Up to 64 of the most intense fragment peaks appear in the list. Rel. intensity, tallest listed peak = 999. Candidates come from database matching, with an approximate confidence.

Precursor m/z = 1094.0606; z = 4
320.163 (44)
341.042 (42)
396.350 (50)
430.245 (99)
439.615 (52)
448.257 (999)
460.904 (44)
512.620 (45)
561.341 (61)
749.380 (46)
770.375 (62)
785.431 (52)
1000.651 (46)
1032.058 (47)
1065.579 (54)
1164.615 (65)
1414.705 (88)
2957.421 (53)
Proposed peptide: AAIRDENPVVVLEHELLYSESFPVTDEAADKNFLIPFGK
Estimated confidence: possible, 60%
Precursor neutral mass: 4372.213 Da
Fragment annotation: 448.257 = y4, 430.245 = y4-18, 1164.615 = b11, 770.375 = b7, 561.341 = y5, 1065.579 = b10, 320.163 = b6-17^2

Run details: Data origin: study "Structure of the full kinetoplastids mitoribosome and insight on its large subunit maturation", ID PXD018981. Organisms in this study: Leishmania tarentolae and Trypanosoma cruzi cruzi. The sample was digested using trypsin. Note that the instrument was Q Exactive.